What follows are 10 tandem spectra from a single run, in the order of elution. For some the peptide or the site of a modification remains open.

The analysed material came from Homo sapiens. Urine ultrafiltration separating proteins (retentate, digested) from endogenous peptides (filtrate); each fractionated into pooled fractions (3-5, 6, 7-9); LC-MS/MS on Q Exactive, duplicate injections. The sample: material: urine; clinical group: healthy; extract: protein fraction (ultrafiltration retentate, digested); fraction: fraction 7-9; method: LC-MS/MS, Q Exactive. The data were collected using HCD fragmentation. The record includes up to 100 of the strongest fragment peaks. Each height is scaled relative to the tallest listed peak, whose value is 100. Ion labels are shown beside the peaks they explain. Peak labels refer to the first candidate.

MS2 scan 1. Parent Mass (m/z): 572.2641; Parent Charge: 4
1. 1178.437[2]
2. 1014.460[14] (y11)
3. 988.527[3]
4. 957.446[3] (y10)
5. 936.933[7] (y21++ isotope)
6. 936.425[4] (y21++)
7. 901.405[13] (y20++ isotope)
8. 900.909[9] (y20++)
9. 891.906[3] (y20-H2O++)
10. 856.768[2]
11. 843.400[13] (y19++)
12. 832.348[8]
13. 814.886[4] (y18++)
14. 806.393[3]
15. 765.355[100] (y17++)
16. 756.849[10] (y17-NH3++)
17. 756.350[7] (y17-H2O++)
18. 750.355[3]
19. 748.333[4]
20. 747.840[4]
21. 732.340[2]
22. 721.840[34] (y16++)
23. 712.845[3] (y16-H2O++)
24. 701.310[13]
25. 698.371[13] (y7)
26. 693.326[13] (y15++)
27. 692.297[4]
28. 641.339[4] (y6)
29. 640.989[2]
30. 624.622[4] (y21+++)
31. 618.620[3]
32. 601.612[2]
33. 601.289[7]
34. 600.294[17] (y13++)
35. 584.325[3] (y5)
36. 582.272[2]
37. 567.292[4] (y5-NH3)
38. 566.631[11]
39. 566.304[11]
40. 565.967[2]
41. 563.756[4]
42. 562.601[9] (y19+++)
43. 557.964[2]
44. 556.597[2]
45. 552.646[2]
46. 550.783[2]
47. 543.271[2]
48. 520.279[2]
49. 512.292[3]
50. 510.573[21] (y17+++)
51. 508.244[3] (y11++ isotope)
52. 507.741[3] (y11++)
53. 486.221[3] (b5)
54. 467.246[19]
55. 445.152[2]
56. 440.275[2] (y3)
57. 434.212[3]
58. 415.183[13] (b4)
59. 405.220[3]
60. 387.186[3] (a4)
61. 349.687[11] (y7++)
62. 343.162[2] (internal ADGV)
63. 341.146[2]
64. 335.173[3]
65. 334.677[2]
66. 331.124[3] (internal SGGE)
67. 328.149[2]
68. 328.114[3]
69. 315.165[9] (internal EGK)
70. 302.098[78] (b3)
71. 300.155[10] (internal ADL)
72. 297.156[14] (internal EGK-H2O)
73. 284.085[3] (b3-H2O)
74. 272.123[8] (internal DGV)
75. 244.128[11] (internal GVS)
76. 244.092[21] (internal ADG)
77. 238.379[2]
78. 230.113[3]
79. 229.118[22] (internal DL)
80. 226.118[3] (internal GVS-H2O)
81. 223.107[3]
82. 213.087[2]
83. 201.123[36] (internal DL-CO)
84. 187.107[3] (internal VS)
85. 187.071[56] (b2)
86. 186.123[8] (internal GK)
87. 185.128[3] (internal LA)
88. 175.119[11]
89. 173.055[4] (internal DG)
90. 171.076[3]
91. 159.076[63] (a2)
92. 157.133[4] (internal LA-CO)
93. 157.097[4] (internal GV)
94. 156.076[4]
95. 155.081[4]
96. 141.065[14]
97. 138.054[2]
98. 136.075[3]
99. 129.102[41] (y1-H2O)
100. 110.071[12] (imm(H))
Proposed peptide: DADLADGVSGGEGKGGSDGGGSHRK (confidence 99%)

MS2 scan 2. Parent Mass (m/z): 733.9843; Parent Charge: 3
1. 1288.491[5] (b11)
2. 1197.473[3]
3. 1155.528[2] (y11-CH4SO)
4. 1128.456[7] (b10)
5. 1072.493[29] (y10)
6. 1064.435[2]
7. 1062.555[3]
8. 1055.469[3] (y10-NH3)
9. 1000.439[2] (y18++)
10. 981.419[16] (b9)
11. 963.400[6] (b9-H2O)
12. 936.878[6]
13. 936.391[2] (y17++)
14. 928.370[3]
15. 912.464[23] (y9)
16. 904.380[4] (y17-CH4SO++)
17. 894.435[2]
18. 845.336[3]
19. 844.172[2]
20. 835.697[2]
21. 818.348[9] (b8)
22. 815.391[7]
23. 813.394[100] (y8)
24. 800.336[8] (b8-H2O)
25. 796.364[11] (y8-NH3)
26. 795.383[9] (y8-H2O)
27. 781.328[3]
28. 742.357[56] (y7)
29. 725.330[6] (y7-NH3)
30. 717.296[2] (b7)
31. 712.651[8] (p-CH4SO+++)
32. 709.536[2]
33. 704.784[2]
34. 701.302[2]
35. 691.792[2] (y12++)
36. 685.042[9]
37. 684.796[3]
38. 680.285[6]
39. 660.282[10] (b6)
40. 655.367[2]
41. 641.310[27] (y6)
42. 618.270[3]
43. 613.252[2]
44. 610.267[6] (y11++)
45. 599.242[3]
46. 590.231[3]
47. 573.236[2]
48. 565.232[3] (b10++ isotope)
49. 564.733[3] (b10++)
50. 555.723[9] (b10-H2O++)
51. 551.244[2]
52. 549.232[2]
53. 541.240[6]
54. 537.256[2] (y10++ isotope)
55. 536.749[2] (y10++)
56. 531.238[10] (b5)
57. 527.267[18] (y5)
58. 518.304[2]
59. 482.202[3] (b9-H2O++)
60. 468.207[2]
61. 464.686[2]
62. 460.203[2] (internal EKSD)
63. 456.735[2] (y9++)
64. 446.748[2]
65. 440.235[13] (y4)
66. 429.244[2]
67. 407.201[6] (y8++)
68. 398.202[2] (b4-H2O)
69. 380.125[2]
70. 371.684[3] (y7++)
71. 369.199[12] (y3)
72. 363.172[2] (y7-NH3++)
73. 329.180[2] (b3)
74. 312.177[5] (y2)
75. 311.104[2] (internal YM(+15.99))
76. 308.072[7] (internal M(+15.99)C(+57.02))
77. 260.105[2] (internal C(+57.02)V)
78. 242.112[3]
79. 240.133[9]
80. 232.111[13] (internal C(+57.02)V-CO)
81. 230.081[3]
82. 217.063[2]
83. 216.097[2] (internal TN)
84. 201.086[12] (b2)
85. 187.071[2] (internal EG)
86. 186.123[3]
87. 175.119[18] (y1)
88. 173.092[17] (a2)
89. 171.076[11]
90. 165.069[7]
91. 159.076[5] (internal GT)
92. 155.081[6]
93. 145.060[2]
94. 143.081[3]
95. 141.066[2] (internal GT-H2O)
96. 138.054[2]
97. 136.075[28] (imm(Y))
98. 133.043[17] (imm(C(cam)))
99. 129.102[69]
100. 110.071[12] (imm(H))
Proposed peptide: AEKSDEGTYM(+15.99)C(+57.02)VATNSAGHR (confidence 99%)

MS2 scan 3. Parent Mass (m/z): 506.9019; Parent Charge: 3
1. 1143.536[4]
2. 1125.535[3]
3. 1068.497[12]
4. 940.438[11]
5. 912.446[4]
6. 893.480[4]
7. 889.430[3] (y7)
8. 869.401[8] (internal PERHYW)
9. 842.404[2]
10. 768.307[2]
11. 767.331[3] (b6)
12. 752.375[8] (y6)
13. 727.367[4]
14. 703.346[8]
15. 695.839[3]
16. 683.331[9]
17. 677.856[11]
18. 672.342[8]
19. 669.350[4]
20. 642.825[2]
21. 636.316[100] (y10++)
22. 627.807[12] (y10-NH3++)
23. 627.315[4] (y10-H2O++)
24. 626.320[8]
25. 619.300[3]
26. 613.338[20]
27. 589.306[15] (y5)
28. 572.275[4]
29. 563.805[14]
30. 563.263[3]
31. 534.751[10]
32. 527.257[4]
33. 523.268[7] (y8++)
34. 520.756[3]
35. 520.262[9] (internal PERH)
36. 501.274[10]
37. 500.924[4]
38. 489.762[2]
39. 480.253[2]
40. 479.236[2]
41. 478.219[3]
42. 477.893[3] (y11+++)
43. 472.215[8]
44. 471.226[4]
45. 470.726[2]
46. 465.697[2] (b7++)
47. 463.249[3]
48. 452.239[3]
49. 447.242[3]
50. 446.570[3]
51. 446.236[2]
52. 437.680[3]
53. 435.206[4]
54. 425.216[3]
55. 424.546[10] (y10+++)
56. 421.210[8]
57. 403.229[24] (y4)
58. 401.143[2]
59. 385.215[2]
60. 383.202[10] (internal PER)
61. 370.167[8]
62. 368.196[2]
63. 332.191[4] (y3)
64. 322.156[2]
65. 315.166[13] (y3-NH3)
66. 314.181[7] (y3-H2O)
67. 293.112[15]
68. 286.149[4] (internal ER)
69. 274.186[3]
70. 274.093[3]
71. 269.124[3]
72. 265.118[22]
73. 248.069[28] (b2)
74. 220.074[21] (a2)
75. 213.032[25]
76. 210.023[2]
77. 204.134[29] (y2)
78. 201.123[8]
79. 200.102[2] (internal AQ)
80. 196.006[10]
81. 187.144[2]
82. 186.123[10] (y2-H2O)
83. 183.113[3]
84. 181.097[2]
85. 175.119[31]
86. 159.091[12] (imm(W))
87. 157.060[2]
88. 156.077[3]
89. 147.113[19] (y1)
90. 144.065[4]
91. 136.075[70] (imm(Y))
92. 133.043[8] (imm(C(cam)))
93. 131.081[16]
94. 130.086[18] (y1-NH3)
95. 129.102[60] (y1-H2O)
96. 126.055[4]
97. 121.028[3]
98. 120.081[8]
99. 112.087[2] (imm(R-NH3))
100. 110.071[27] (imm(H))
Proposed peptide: SC(+57.02)PERHYWAQGK (confidence 99%)

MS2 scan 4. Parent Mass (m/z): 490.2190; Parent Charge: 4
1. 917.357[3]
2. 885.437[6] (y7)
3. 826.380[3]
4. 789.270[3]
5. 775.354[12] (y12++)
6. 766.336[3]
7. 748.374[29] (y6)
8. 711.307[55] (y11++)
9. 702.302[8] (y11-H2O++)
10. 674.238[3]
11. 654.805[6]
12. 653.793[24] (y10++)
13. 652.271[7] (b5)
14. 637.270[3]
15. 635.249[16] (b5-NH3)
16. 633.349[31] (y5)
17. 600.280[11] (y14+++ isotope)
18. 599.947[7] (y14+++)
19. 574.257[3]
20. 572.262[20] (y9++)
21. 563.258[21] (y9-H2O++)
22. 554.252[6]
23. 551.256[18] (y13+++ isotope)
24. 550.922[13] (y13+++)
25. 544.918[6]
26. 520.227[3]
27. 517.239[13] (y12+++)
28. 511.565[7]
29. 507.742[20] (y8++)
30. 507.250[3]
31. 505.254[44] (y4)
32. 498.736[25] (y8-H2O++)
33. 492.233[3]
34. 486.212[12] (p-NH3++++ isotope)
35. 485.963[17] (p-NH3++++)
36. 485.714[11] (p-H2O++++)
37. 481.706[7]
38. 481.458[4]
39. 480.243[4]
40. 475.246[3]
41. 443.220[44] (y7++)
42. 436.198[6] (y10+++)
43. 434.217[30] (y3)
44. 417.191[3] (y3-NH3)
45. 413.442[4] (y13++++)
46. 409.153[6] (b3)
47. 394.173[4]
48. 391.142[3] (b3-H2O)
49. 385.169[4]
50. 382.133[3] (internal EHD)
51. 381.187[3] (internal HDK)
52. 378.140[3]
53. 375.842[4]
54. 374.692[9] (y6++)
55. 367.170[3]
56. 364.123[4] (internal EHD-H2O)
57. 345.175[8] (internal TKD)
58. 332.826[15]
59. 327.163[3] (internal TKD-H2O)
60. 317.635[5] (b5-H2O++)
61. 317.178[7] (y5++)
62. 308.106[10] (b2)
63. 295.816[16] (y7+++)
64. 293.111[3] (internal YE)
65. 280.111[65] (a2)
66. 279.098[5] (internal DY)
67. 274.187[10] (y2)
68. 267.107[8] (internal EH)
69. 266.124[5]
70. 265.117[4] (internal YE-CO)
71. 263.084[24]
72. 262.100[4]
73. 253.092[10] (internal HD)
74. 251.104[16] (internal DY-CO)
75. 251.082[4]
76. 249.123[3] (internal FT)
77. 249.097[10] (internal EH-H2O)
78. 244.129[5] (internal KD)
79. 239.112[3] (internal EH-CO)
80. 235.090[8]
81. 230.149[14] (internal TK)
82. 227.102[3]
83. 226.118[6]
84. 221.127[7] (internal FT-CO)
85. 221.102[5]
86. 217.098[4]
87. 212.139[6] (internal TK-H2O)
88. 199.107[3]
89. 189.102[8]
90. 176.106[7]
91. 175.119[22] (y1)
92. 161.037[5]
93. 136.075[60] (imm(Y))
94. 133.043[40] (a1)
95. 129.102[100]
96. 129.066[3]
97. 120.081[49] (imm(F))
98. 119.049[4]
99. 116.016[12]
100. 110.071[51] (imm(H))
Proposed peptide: C(+57.02)FTKDYEEHDKAC(+57.02)VR (confidence 99%)

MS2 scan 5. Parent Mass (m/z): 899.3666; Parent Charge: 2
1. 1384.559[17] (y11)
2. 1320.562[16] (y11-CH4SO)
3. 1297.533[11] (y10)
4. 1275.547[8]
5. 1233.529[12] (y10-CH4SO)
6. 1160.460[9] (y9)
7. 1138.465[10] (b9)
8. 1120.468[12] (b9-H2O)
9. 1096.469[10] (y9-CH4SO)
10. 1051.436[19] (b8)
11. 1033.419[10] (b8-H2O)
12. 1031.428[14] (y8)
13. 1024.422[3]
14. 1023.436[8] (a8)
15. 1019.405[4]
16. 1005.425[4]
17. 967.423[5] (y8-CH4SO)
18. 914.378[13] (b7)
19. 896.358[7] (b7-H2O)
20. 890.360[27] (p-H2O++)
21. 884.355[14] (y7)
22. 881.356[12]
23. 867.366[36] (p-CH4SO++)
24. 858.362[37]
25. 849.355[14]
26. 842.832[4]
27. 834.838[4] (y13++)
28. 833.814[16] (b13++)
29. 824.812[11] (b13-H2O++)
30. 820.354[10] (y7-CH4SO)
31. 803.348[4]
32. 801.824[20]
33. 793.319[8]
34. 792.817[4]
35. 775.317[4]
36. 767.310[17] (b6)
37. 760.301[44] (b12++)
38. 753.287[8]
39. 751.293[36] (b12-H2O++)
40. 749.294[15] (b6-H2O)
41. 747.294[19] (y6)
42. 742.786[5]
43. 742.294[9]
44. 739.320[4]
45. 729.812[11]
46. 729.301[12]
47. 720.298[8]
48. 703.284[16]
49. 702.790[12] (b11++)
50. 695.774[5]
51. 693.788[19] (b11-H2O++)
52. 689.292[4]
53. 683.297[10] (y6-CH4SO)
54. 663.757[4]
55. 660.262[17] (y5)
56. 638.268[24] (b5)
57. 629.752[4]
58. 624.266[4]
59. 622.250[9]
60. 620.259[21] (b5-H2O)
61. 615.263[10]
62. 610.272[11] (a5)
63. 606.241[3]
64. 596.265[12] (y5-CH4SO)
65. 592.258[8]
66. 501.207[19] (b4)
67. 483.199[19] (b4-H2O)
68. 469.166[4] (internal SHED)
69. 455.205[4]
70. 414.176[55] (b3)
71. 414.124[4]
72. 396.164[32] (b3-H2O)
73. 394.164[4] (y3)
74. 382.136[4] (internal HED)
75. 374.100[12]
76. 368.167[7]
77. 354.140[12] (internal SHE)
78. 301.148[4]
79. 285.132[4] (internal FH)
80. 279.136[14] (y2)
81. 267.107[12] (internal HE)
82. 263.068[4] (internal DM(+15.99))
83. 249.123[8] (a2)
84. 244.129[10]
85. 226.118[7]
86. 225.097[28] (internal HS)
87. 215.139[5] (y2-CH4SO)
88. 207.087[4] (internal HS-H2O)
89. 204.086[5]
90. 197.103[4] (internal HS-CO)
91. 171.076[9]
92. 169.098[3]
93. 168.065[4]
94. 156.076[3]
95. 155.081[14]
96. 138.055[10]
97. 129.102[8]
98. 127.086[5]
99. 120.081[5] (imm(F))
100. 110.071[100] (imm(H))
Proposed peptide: EFHSHEFHSHEDM(+15.99)L (confidence 99%)

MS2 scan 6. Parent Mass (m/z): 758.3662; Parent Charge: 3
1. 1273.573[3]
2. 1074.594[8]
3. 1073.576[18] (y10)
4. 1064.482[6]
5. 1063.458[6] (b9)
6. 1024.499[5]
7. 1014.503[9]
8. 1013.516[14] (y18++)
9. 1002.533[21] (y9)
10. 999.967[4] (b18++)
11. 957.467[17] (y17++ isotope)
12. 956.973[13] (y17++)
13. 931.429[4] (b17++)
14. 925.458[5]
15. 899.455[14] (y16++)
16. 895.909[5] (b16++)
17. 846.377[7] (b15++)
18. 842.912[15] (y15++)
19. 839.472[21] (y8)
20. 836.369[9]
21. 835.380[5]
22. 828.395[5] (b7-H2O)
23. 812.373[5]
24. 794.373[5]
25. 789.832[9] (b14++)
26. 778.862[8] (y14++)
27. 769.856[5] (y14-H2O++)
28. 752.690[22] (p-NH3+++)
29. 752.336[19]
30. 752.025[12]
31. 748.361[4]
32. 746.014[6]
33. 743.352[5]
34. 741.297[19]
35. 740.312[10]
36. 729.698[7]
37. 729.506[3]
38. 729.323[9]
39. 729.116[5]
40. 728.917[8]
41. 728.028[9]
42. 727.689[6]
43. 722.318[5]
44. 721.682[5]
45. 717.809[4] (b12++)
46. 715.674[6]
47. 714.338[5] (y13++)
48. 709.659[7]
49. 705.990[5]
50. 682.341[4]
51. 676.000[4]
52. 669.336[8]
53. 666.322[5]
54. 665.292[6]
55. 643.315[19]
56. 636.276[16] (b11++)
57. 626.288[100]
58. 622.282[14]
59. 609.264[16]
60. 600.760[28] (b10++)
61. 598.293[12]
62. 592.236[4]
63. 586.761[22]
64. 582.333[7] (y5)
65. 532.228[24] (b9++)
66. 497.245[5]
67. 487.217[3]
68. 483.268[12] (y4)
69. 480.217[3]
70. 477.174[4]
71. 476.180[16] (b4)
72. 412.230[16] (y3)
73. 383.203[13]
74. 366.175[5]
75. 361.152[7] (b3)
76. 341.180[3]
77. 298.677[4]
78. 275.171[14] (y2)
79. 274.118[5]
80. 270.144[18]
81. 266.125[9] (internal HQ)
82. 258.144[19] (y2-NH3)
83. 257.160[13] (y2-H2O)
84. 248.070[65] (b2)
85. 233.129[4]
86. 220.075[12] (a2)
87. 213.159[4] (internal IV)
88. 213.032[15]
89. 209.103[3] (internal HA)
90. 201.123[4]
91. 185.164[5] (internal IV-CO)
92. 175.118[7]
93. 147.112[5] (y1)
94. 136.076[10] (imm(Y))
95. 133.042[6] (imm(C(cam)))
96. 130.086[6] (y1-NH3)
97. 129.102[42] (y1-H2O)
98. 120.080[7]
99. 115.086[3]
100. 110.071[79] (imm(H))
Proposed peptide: SC(+57.02)LDLKEC(+57.02)GHAYSGIVAHQK (confidence 99%)

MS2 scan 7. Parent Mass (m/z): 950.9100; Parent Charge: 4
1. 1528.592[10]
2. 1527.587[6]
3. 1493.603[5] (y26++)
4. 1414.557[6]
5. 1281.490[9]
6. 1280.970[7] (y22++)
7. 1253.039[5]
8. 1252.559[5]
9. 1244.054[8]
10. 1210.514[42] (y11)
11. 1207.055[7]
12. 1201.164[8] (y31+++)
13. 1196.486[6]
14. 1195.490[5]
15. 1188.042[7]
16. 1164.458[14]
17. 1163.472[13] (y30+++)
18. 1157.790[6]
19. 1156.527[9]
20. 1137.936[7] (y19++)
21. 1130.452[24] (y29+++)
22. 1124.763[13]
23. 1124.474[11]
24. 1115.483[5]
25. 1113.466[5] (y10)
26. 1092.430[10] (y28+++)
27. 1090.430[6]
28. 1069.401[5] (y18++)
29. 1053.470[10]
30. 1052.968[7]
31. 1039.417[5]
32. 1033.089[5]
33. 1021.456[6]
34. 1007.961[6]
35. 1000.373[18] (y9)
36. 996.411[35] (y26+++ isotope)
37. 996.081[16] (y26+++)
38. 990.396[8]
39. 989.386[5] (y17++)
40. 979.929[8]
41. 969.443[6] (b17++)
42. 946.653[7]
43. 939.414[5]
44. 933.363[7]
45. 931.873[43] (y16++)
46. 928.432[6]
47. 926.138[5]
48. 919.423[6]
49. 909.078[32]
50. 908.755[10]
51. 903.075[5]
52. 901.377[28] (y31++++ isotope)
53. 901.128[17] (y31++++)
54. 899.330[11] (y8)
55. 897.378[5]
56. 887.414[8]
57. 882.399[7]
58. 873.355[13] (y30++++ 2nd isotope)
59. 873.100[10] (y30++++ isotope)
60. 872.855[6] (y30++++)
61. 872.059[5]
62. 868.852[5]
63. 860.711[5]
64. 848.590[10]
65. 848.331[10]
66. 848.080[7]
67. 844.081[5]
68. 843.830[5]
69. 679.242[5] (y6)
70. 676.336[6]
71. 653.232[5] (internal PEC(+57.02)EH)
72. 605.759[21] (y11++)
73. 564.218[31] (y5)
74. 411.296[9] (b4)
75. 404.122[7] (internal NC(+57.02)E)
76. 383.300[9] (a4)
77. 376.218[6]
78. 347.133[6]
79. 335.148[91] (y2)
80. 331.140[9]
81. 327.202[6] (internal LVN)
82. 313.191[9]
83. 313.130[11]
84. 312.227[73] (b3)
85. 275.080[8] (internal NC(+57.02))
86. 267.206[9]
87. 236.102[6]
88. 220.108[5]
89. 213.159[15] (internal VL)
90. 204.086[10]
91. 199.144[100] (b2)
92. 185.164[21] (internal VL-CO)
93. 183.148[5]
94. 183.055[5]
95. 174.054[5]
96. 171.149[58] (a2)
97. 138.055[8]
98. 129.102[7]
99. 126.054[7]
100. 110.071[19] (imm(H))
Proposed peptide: VVLVNC(+57.02)EPSKIGNDHC(+57.02)DPEC(+57.02)EHPLTGYDGGDC(+57.02)R at M+1 (confidence 85%) / another sequence or form (confidence 15%)

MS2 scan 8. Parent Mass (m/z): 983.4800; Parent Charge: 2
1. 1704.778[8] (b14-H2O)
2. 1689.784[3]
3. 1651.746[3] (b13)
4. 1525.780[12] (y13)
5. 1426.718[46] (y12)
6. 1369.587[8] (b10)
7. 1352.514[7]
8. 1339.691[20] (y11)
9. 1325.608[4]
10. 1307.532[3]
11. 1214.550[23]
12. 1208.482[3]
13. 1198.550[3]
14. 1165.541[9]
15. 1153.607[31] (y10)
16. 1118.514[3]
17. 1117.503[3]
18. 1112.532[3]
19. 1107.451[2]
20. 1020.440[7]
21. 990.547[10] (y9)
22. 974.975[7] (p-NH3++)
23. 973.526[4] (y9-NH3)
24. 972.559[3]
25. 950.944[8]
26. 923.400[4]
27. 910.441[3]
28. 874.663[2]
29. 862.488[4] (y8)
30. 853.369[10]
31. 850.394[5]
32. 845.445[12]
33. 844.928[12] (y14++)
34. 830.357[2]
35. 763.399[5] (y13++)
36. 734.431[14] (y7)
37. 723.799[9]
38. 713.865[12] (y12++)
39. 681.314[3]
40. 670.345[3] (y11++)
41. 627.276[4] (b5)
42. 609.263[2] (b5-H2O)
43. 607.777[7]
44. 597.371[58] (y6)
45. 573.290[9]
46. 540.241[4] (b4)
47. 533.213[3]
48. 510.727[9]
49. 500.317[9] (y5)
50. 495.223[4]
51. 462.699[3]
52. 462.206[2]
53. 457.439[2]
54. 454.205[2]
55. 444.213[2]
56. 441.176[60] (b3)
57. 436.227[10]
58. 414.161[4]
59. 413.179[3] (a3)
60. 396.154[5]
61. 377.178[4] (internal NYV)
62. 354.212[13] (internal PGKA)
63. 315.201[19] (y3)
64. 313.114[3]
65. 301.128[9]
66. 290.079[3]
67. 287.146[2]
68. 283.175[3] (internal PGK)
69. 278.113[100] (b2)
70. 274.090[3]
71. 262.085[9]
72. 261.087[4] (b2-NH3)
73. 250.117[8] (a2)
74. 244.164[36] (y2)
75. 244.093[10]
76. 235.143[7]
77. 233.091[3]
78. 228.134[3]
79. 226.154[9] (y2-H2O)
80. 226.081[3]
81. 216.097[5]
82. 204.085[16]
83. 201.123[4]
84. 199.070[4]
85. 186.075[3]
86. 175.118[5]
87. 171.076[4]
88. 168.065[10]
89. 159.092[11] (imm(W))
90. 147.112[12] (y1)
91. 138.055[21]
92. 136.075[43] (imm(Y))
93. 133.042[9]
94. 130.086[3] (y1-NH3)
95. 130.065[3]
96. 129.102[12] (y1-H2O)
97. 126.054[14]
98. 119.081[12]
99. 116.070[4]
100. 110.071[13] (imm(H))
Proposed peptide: YNYVSWYQQHPGKAPK (confidence 99%)

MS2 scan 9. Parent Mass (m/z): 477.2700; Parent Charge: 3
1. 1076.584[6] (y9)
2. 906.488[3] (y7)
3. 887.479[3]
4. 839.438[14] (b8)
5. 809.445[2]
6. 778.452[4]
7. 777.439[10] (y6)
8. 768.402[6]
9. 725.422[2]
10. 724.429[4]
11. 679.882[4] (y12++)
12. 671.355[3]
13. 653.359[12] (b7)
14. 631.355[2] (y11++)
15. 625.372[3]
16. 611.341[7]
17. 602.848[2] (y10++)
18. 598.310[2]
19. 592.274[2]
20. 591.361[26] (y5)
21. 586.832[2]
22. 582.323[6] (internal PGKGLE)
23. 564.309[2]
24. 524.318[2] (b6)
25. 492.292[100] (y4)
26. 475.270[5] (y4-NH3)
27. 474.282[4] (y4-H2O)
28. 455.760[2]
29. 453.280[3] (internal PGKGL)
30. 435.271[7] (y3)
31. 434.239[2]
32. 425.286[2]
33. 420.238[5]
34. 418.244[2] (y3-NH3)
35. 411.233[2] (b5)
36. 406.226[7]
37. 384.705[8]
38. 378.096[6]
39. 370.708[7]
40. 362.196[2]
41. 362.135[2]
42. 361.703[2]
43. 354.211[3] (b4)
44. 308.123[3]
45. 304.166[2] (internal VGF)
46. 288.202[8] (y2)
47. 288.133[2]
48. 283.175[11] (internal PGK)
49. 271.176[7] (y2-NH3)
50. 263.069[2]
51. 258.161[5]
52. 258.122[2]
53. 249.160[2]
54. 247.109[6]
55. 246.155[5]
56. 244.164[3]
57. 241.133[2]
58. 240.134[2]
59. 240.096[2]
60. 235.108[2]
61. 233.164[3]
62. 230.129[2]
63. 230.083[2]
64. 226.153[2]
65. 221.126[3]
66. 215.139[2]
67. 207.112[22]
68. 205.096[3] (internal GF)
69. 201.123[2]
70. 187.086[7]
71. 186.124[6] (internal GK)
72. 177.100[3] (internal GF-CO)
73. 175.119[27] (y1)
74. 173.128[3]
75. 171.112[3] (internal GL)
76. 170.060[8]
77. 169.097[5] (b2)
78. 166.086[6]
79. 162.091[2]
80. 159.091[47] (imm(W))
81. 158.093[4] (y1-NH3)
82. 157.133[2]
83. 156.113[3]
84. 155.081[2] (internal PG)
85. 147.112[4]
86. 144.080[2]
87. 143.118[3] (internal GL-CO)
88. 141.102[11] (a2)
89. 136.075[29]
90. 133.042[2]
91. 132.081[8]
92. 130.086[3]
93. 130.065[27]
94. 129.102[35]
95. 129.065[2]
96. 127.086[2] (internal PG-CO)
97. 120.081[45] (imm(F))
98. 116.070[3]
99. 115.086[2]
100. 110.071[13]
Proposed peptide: APGKGLEWVGFIR (confidence 99%)

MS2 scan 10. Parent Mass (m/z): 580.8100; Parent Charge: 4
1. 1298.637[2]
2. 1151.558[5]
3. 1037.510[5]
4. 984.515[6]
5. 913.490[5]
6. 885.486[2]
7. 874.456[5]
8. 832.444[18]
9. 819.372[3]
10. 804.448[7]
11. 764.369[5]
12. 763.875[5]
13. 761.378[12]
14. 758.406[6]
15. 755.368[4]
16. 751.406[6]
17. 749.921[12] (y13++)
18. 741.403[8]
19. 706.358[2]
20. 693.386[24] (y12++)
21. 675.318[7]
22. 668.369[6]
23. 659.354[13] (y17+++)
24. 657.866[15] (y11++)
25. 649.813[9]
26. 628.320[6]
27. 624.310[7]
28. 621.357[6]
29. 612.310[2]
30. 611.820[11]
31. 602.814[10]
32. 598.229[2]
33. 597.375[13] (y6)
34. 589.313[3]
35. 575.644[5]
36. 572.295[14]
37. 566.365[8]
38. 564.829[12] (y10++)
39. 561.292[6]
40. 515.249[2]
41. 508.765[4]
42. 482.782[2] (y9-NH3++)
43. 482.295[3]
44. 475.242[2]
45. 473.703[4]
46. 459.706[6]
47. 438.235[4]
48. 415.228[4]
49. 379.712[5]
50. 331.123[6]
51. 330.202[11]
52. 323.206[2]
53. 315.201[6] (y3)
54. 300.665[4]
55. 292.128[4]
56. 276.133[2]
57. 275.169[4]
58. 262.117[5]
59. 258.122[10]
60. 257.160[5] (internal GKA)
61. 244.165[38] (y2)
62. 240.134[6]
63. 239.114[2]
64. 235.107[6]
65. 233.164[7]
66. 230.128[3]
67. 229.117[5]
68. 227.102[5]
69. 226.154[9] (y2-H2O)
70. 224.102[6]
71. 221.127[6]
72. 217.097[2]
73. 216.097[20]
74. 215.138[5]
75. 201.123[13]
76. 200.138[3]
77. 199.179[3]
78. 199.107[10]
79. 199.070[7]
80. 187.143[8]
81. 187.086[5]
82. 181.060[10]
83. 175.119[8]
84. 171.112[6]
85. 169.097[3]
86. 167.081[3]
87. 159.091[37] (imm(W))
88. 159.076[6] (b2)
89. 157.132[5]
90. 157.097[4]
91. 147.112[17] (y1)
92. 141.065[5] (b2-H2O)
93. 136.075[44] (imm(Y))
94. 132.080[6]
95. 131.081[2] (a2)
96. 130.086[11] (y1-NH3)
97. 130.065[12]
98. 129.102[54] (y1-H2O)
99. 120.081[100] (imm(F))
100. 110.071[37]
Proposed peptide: ASQGISNYLAWFQQKPGKAPK at M+1 (confidence 60%) / ASQGISN(+0.98)YLAWFQQKPGKAPK (confidence 20%) / ASQ(+0.98)GISNYLAWFQQKPGKAPK (confidence 10%)